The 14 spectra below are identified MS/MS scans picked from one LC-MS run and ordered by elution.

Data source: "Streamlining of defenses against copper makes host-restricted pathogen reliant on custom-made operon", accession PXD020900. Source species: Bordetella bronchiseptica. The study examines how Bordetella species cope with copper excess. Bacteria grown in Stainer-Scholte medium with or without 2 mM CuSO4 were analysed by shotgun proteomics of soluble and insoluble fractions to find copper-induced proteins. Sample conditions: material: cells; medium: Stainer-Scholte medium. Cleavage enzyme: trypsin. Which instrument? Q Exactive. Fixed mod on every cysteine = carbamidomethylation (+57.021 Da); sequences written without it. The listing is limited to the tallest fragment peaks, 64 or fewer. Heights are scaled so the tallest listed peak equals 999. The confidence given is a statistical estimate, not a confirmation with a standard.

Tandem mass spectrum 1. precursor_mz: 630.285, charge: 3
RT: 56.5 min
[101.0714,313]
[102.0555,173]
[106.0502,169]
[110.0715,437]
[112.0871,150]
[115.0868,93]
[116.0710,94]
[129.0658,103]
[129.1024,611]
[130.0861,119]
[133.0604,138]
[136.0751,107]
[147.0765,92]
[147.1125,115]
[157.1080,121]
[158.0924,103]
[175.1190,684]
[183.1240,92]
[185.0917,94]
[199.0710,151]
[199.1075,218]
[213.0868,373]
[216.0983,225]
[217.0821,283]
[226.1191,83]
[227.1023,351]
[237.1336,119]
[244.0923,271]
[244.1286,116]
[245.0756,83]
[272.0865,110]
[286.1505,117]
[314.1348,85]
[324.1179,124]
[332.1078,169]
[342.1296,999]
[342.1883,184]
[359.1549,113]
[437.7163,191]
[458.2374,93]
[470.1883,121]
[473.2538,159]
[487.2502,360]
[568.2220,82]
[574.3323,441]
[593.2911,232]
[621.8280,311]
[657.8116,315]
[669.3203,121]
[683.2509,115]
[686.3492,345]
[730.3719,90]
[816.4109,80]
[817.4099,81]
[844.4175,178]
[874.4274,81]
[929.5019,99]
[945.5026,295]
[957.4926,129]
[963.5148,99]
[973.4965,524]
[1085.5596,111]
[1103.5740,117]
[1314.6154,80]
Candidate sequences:
- ANRPGPHSGVPDEPEDQS (90%)
Modifications: none | Monoisotopic mass: 1887.8347 Da | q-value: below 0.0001 | Organism: Bordetella bronchiseptica | Neutral mass: 1887.833 Da | Stretches of unproven order: A1-R3, P4-H7, P11-D12, P14-Q17
What each peak is:
ion	m/z
y_1	106.0502
b_3	342.1883
b_7	730.3719
b_8	817.4099
b_9	874.4274
b_9²⁺	437.7163
b_10	973.4965
b_10²⁺	487.2502
b_12²⁺	593.2911
b_13	1314.6154
b_13²⁺	657.8116
y_2-H2O	216.0983
y_2-NH3	217.0821
y_3-NH3	332.1078
a_2	158.0924
a_10	945.5026
internal SGV-H2O	226.1191
internal SGV	244.1286
internal PDE-H2O	324.1179
internal PDE	342.1296
internal PEDQ	470.1883
internal PDEPE	568.2220
internal PDEPED	683.2509
immonium Q	101.0714
immonium E	102.0555
immonium H	110.0715
immonium R-NH3	112.0871

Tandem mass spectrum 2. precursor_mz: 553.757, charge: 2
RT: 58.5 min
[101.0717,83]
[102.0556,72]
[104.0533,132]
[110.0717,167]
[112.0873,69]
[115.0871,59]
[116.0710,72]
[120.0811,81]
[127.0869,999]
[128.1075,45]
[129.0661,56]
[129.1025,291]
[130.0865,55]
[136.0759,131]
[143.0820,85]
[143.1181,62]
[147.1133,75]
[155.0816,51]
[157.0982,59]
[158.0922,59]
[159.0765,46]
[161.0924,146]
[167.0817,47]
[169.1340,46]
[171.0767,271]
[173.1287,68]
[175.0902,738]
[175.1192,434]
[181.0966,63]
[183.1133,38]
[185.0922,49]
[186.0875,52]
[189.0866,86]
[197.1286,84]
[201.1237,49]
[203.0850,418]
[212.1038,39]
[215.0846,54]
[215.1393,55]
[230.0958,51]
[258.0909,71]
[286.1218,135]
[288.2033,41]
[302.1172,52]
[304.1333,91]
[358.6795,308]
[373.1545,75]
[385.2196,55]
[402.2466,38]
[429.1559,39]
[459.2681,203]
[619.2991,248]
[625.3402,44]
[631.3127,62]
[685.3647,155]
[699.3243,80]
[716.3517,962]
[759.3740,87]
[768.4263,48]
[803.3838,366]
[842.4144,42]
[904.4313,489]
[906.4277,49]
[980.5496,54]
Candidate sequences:
- AMTSPCGNIR (99%)
Modifications: only the fixed ones | Monoisotopic mass: 1105.5008 Da | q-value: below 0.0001 | Organism: Bordetella bronchiseptica | Neutral mass: 1105.499 Da | Stretches of unproven order: A1-M2
What each peak is:
ion	m/z
y_1	175.1192
y_2	288.2033
y_3	402.2466
y_4	459.2681
y_5	619.2991
y_6	716.3517
y_6²⁺	358.6795
y_7	803.3838
y_8	904.4313
b_2	203.0850
b_3	304.1333
y_1-NH3	158.0922
y_3-NH3	385.2196
y_6-NH3	699.3243
b_3-H2O	286.1218
b_4-H2O	373.1545
a_2	175.0902
internal SP-CO	157.0982
internal TS-CO	161.0924
internal SP-H2O	167.0817
internal TS-H2O	171.0767
internal SP	185.0922
internal TS	189.0866
internal PC-CO	230.0958
internal PC	258.0909
internal PCGN	429.1559
immonium M	104.0533
immonium R-NH3	112.0873

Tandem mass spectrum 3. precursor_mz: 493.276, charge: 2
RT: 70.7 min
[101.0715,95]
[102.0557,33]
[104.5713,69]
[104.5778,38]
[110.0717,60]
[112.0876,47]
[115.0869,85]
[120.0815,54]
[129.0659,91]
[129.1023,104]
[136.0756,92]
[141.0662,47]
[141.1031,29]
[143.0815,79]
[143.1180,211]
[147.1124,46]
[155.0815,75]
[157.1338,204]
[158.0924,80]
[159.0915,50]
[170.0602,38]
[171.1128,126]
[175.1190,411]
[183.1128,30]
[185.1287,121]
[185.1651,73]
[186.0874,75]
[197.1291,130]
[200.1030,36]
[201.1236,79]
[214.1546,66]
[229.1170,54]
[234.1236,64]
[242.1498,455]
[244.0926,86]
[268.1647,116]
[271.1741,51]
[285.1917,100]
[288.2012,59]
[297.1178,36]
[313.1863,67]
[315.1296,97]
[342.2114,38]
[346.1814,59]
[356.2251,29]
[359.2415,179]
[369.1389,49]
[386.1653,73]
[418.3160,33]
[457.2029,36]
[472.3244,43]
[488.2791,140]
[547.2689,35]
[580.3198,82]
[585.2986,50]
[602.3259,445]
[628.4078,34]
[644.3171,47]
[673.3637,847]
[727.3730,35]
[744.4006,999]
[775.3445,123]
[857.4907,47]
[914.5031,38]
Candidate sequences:
- AGLAANEAIR (99%)
Modifications: none | Monoisotopic mass: 984.5352 Da | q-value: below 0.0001 | Organism: Bordetella bronchiseptica | Neutral mass: 984.537 Da | Stretches of unproven order: none
What each peak is:
ion	m/z
y_1	175.1190
y_2	288.2012
y_3	359.2415
y_4	488.2791
y_5	602.3259
y_6	673.3637
y_7	744.4006
y_8	857.4907
y_9	914.5031
b_2	129.0659
b_3	242.1498
b_4	313.1863
y_1-NH3	158.0924
y_2-NH3	271.1741
y_3-NH3	342.2114
y_5-NH3	585.2986
y_7-NH3	727.3730
a_2	101.0715
a_3	214.1546
a_4	285.1917
internal AA-CO	115.0869
internal AA	143.0815
internal GL-CO	143.1180
internal LA-CO	157.1338
internal GL	171.1128
internal LA	185.1287
internal AN	186.0874
internal NE	244.0926
internal ANE-H2O	297.1178
internal ANE	315.1296
internal AANE	386.1653
immonium E	102.0557
immonium R-NH3	112.0876

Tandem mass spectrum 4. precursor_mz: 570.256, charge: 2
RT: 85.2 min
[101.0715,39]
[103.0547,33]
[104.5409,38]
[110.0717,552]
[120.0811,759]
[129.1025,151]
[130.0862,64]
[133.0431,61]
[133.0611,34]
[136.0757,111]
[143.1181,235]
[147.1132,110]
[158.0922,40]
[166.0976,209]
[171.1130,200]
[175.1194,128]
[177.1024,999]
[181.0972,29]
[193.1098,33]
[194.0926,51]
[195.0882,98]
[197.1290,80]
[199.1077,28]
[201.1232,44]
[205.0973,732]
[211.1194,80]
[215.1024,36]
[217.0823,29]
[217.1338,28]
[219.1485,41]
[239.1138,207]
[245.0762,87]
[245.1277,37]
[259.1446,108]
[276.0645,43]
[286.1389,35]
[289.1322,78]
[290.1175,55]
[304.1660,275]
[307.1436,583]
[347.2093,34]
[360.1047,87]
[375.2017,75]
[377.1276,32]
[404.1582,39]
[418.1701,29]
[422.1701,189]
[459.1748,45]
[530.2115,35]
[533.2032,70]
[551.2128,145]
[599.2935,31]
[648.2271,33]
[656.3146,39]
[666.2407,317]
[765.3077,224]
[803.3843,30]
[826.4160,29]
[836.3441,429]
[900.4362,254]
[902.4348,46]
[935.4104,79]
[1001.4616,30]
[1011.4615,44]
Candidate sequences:
- GFVAVDEDCK (99%)
Modifications: only the fixed ones | Monoisotopic mass: 1138.4965 Da | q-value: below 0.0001 | Organism: Bordetella bronchiseptica | Neutral mass: 1138.497 Da | Stretches of unproven order: G1-F2
What each peak is:
ion	m/z
y_1	147.1132
y_2	307.1436
y_3	422.1701
y_4	551.2128
y_5	666.2407
y_6	765.3077
y_7	836.3441
y_8	935.4104
b_2	205.0973
b_3	304.1660
b_4	375.2017
y_1-H2O	129.1025
y_1-NH3	130.0862
y_2-H2O	289.1322
y_2-NH3	290.1175
y_3-H2O	404.1582
y_4-H2O	533.2032
y_5-H2O	648.2271
a_2	177.1024
a_4	347.2093
internal VA-CO	143.1181
internal VA	171.1130
internal VD	215.1024
internal DE-CO	217.0823
internal DE	245.0762
internal DC	276.0645
internal AVD	286.1389
internal DED	360.1047
internal VDED	459.1748
immonium F	120.0811
immonium C(cam)	133.0431

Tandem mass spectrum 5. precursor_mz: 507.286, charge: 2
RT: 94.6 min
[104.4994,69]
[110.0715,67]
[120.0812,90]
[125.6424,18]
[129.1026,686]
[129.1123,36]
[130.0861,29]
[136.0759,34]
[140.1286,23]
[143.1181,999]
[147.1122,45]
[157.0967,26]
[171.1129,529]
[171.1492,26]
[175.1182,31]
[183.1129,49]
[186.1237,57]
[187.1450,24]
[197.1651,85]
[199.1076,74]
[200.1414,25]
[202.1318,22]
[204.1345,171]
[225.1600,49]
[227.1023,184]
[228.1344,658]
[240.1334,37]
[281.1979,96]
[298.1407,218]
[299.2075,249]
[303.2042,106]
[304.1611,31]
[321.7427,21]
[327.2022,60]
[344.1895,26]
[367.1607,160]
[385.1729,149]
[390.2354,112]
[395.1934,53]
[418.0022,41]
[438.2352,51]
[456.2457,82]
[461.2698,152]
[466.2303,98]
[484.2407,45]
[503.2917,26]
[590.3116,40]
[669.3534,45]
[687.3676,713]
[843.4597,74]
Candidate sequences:
- GIGVPEASVGK (99%)
Modifications: none | Monoisotopic mass: 1012.5553 Da | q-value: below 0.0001 | Organism: Bordetella bronchiseptica | Neutral mass: 1012.557 Da | Stretches of unproven order: G1-I2
What each peak is:
ion	m/z
y_1	147.1122
y_2	204.1345
y_3	303.2042
y_4	390.2354
y_5	461.2698
y_6	590.3116
y_7	687.3676
y_7²⁺	344.1895
y_9	843.4597
b_2	171.1129
b_3	228.1344
b_4	327.2022
y_1-H2O	129.1026
y_1-NH3	130.0861
y_2-H2O	186.1237
y_7-H2O	669.3534
a_2	143.1181
a_3	200.1414
a_4	299.2075
internal GV	157.0967
internal PE-CO	199.1076
internal PE	227.1023
internal PEA	298.1407
internal PEAS	385.1729
internal PEASV	484.2407

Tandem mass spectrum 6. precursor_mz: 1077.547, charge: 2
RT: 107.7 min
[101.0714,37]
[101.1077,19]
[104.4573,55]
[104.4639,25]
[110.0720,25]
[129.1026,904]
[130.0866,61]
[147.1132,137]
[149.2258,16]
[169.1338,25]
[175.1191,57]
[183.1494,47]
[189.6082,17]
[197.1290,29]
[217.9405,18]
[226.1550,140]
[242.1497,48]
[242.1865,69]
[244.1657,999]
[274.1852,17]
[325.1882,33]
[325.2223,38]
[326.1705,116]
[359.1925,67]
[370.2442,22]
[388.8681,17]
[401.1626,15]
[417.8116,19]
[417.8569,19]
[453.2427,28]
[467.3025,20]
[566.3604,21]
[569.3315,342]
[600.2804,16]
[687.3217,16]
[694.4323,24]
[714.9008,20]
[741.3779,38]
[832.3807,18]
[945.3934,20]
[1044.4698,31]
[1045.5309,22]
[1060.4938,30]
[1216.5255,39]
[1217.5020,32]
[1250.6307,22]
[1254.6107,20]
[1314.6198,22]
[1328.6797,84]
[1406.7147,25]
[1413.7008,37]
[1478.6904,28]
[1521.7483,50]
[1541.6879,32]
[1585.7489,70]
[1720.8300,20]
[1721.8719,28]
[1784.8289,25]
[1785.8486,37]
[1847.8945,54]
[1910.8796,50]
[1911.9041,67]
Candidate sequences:
- GAIKPVQQM[Oxidation]SEEVGDPIDPK (99%)
Modifications: oxidation on M9 | Monoisotopic mass: 2153.0674 Da | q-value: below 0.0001 | Organism: Bordetella bronchiseptica | Neutral mass: 2153.079 Da | Stretches of unproven order: G1-I3, Q8-E12, G14-D15, P16-I17
What each peak is:
ion	m/z
y_1	147.1132
y_2	244.1657
y_3	359.1925
y_5	569.3315
y_7	741.3779
y_16	1784.8289
b_3	242.1497
b_4	370.2442
b_5	467.3025
b_6	566.3604
b_7	694.4323
b_12	1314.6198
b_13	1413.7008
b_15	1585.7489
b_18	1910.8796
y_1-H2O	129.1026
y_1-NH3	130.0866
y_2-H2O	226.1550
y_16-CH4SO	1720.8300
b_12-CH4SO	1250.6307
b_15-CH4SO	1521.7483
a_2	101.0714
internal PV-CO	169.1338
internal PV	197.1290
internal IK	242.1865
internal PVQ	325.1882
internal KPV	325.2223
internal DPI	326.1705
internal PVQQ	453.2427
internal PVQQM[Oxidation]	600.2804
immonium K	101.1077

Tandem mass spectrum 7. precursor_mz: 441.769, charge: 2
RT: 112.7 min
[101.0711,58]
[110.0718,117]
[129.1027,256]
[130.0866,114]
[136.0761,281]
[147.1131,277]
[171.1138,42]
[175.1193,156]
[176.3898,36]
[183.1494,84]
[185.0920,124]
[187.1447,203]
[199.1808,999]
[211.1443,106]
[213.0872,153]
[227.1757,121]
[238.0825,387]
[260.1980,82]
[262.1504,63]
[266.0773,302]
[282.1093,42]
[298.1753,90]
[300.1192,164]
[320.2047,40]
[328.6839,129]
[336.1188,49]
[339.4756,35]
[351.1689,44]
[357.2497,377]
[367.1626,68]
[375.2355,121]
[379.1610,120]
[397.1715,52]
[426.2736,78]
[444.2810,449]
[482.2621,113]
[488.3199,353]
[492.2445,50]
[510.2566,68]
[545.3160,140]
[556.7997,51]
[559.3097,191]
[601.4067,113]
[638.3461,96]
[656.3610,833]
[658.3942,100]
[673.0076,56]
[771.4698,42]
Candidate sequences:
- LLPDSPLK (99%)
Modifications: none | Monoisotopic mass: 881.5222 Da | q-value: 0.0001 | Organism: Bordetella bronchiseptica | Neutral mass: 881.523 Da | Stretches of unproven order: none
What each peak is:
ion	m/z
y_1	147.1131
y_2	260.1980
y_3	357.2497
y_4	444.2810
y_5	559.3097
y_6	656.3610
y_6²⁺	328.6839
b_2	227.1757
y_1-H2O	129.1027
y_1-NH3	130.0866
y_4-H2O	426.2736
y_6-H2O	638.3461
a_2	199.1808
internal LP-CO	183.1494
internal SP	185.0920
internal LP	211.1443
internal PD	213.0872
internal PDS-H2O	282.1093
internal SPL	298.1753
internal PDS	300.1192
internal PDSP	397.1715
internal PDSPL	510.2566

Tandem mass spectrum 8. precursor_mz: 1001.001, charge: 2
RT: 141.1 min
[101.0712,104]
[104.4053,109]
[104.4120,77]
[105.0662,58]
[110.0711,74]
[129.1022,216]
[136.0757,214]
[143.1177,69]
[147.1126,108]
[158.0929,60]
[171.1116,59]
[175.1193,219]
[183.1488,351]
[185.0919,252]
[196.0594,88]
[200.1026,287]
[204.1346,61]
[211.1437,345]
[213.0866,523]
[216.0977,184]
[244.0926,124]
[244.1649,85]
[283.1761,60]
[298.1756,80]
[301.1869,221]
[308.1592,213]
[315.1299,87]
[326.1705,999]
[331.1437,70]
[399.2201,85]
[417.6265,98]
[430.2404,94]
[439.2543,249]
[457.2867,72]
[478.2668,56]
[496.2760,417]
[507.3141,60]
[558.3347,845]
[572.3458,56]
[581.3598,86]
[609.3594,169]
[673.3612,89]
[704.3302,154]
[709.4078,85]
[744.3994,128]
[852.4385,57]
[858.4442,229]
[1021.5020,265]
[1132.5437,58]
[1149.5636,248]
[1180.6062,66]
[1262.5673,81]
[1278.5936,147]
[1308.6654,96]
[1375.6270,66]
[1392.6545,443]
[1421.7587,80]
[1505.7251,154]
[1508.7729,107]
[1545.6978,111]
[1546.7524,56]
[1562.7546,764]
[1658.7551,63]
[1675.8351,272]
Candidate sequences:
- DPILGLNEQYNADTRPGK (99%)
Modifications: none | Monoisotopic mass: 1999.9963 Da | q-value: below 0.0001 | Organism: Bordetella bronchiseptica | Neutral mass: 1999.987 Da | Stretches of unproven order: D1-P2
What each peak is:
ion	m/z
y_1	147.1126
y_2	204.1346
y_3	301.1869
y_4	457.2867
y_5	558.3347
y_6	673.3612
y_7	744.3994
y_8	858.4442
y_9	1021.5020
y_10	1149.5636
y_11	1278.5936
y_12	1392.6545
y_13	1505.7251
y_14	1562.7546
y_15	1675.8351
b_2	213.0866
b_3	326.1705
b_4	439.2543
b_5	496.2760
b_6	609.3594
b_8	852.4385
y_1-H2O	129.1022
y_3-H2O	283.1761
y_10-NH3	1132.5437
y_12-NH3	1375.6270
b_3-H2O	308.1592
b_5-H2O	478.2668
a_2	185.0919
a_3	298.1756
internal LG-CO	143.1177
internal LG	171.1116
internal PI-CO	183.1488
internal PI	211.1437
internal NE-CO	216.0977
internal NE	244.0926
immonium Q	101.0712
immonium Y	136.0757

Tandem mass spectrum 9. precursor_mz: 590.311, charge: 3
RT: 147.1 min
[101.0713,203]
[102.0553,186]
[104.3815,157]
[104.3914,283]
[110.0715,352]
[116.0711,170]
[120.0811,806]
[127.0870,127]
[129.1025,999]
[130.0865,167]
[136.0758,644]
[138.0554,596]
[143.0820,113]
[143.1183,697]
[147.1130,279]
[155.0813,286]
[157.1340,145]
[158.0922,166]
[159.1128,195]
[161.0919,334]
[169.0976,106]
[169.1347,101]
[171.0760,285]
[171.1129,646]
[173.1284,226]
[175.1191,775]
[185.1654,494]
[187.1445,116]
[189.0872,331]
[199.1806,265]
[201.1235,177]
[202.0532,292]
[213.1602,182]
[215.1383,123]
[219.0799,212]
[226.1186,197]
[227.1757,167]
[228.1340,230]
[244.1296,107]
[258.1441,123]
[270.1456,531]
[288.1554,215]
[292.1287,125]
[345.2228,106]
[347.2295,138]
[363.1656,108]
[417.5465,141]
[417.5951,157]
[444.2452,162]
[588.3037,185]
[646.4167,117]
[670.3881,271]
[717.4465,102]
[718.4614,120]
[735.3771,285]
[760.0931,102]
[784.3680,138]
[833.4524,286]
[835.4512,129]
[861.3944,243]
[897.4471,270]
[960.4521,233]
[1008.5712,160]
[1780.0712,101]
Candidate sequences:
- TSVIIDDKYM[Oxidation]ELAVR (90%)
Modifications: oxidation on M10 | Monoisotopic mass: 1767.9077 Da | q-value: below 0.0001 | Organism: Bordetella bronchiseptica | Neutral mass: 1767.911 Da | Stretches of unproven order: T1-S2, I4-K8, Y9-L12, A13-V14
What each peak is:
ion	m/z
y_1	175.1191
y_3	345.2228
y_7	897.4471
b_2	189.0872
b_3	288.1554
y_1-NH3	158.0922
y_6-CH4SO	670.3881
y_7-CH4SO	833.4524
b_2-H2O	171.0760
b_3-H2O	270.1456
a_2	161.0919
immonium E	102.0553
immonium Y	136.0758

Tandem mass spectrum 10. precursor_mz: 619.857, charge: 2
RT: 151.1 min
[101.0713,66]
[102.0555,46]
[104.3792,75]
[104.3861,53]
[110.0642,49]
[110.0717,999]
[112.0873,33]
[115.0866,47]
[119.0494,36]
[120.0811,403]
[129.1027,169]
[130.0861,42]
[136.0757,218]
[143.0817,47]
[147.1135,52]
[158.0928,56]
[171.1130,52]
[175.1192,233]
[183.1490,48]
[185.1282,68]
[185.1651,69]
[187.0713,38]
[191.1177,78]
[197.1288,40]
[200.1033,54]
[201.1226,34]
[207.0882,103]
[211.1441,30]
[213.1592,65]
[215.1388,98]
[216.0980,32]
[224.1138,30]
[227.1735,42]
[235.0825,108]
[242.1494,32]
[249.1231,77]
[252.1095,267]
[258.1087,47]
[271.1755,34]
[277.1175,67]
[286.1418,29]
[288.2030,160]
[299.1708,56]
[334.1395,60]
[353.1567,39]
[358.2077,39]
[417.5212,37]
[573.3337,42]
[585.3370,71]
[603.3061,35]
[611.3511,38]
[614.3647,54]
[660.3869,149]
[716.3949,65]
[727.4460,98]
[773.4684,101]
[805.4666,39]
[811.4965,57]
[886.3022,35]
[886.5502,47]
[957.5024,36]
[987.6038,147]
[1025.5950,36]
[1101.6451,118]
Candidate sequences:
- HNTLIGAMLLR (99%)
Modifications: none | Monoisotopic mass: 1237.6965 Da | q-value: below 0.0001 | Organism: Bordetella bronchiseptica | Neutral mass: 1237.699 Da | Stretches of unproven order: G6-L9
What each peak is:
ion	m/z
y_1	175.1192
y_2	288.2030
y_6	660.3869
y_7	773.4684
y_8	886.5502
y_9	987.6038
y_10	1101.6451
b_2	252.1095
b_3	353.1567
y_1-NH3	158.0928
y_2-NH3	271.1755
b_2-NH3	235.0825
a_2	224.1138
internal IG	171.1130
internal TL-H2O	197.1288
internal TL	215.1388
internal NT	216.0980
internal LI	227.1735
internal IGA	242.1494
immonium H	110.0717
immonium R-NH3	112.0873

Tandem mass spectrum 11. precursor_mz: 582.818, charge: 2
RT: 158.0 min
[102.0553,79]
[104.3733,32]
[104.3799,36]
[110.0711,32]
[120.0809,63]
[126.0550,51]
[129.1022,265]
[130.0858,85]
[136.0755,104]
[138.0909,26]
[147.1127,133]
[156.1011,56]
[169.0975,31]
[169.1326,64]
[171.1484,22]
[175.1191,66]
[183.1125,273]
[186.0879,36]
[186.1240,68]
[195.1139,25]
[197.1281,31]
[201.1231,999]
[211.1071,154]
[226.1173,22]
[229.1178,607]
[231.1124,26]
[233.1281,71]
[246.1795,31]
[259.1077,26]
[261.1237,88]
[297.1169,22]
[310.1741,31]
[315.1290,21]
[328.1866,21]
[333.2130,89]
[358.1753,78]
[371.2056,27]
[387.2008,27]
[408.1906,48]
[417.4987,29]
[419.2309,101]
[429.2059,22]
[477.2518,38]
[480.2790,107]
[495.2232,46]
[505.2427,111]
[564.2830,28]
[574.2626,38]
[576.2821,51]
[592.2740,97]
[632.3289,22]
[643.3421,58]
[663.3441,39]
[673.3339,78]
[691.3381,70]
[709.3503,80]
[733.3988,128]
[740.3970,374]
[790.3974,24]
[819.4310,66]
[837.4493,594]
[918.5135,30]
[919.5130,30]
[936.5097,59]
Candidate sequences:
- EVVPPYFSVK (99%)
Modifications: none | Monoisotopic mass: 1163.6227 Da | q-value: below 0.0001 | Organism: Bordetella bronchiseptica | Neutral mass: 1163.621 Da | Stretches of unproven order: E1-V2
What each peak is:
ion	m/z
y_1	147.1127
y_2	246.1795
y_3	333.2130
y_4	480.2790
y_5	643.3421
y_6	740.3970
y_7	837.4493
y_7²⁺	419.2309
y_8	936.5097
b_2	229.1178
b_3	328.1866
y_1-H2O	129.1022
y_1-NH3	130.0858
y_7-H2O	819.4310
y_8-H2O	918.5135
b_2-H2O	211.1071
b_3-H2O	310.1741
a_1	102.0553
a_2	201.1231
internal VP-CO	169.1326
internal PP	195.1139
internal VP	197.1281
internal PY-CO	233.1281
internal PY	261.1237
internal PPY	358.1753
internal PYF	408.1906
internal PYFS	495.2232
internal PPYF	505.2427
internal PPYFS	592.2740
immonium F	120.0809
immonium Y	136.0755
y_8-H2O isotope	919.5130

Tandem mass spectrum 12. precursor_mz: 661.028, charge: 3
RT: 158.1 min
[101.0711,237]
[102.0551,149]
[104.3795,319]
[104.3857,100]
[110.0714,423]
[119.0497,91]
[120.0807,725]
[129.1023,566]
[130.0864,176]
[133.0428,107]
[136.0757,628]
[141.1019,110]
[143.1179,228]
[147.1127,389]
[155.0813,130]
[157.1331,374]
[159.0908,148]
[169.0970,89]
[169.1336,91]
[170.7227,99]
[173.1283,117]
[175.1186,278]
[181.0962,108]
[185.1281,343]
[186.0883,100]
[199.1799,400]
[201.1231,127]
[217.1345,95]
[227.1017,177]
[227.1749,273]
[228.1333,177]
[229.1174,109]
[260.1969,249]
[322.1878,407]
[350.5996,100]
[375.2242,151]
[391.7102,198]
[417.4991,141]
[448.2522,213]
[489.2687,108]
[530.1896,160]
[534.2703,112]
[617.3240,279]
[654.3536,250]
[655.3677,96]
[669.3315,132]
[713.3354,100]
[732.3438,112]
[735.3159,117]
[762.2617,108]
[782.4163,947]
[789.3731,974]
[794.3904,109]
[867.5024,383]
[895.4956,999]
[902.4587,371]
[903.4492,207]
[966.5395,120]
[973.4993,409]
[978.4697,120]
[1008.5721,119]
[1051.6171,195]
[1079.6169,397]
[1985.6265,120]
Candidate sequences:
- LSARPEQIIAIGDGANDLK (99%)
Modifications: none | Monoisotopic mass: 1980.0640 Da | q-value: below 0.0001 | Organism: Bordetella bronchiseptica | Neutral mass: 1980.062 Da | Stretches of unproven order: L1-S2, A3-E6, G14-A15
What each peak is:
ion	m/z
y_1	147.1127
y_2	260.1969
y_3	375.2242
y_4	489.2687
y_6	617.3240
y_7	732.3438
y_8	789.3731
y_9	902.4587
y_10	973.4993
b_2	201.1231
b_6	654.3536
b_7	782.4163
b_7²⁺	391.7102
b_8	895.4956
b_8²⁺	448.2522
b_9	1008.5721
b_10	1079.6169
y_1-H2O	129.1023
y_1-NH3	130.0864
y_13-H2O²⁺	655.3677
a_2	173.1283
a_8	867.5024
internal IA-CO	157.1331
internal IA	185.1281
internal AN	186.0883
internal II-CO	199.1799
internal PE	227.1017
internal II	227.1749
internal DL	229.1174
immonium Q	101.0711
immonium E	102.0551

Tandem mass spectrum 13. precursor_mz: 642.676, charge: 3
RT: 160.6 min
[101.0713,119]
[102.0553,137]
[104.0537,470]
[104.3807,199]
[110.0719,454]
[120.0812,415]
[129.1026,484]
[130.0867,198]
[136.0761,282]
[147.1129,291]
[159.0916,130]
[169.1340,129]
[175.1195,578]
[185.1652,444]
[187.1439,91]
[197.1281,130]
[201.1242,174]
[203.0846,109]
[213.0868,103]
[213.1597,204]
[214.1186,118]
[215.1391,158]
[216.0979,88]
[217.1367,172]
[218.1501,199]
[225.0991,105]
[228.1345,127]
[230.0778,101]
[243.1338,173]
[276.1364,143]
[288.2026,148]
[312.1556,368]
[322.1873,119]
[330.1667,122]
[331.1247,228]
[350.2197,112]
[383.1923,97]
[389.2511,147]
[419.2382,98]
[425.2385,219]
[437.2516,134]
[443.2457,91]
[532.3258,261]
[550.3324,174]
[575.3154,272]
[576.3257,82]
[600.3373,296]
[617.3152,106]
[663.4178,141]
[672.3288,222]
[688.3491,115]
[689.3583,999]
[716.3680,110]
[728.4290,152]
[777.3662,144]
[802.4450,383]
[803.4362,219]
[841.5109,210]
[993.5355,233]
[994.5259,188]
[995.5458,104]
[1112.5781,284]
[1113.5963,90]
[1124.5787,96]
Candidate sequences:
- LVHSIITNDMLNGETIR (99%)
Modifications: none | Monoisotopic mass: 1925.0040 Da | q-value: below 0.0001 | Organism: Bordetella bronchiseptica | Neutral mass: 1925.006 Da | Stretches of unproven order: L1-V2, T7-D9, G13-E14
What each peak is:
ion	m/z
y_1	175.1195
y_2	288.2026
y_3	389.2511
y_5	575.3154
y_6	689.3583
y_7	802.4450
b_2	213.1597
b_3	350.2197
b_4	437.2516
b_5	550.3324
b_6	663.4178
b_9	993.5355
b_10	1124.5787
y_6-NH3	672.3288
b_4-H2O	419.2382
b_5-H2O	532.3258
a_2	185.1652
internal IT-CO	187.1439
internal IT-H2O	197.1281
internal SI	201.1242
internal IT	215.1391
internal TN	216.0979
internal HS	225.0991
internal LN	228.1345
internal ND	230.0778
internal TND	331.1247
immonium E	102.0553
immonium M	104.0537
immonium H	110.0719

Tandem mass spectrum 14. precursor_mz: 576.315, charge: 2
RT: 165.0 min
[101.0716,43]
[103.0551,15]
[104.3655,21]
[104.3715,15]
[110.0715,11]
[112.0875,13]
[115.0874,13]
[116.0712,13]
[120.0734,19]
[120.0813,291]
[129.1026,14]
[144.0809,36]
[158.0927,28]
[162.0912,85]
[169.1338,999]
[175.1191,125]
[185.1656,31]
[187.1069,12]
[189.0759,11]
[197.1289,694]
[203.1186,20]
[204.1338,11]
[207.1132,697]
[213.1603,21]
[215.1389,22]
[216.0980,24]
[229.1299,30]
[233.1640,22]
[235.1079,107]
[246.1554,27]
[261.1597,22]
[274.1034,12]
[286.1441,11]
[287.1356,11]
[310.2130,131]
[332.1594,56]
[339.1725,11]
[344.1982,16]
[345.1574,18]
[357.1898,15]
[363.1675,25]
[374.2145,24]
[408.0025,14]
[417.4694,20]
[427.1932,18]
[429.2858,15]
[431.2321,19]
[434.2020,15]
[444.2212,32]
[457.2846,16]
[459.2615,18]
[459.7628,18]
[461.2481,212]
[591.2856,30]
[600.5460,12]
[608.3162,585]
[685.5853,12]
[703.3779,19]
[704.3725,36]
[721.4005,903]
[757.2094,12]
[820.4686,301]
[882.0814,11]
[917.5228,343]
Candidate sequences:
- SFPVIFSQAR (99%)
Modifications: none | Monoisotopic mass: 1150.6135 Da | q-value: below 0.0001 | Organism: Bordetella bronchiseptica | Neutral mass: 1150.615 Da | Stretches of unproven order: S1-F2
What each peak is:
ion	m/z
y_1	175.1191
y_2	246.1554
y_3	374.2145
y_4	461.2481
y_5	608.3162
y_6	721.4005
y_7	820.4686
y_8	917.5228
y_8²⁺	459.2615
b_2	235.1079
b_3	332.1594
b_4	431.2321
y_1-NH3	158.0927
y_2-NH3	229.1299
y_3-NH3	357.1898
y_4-NH3	444.2212
y_5-NH3	591.2856
y_6-NH3	704.3725
a_2	207.1132
internal PV-CO	169.1338
internal VI-CO	185.1656
internal PV	197.1289
internal VI	213.1603
internal SQ	216.0980
internal IF-CO	233.1640
internal IF	261.1597
internal SQA	287.1356
internal PVI	310.2130
internal FPV	344.1982
internal FSQ-H2O	345.1574
internal FSQ	363.1675
internal FSQA	434.2020
internal FPVI	457.2846
immonium Q	101.0716
immonium R-NH3	112.0875
immonium F	120.0813
y_8²⁺ isotope	459.7628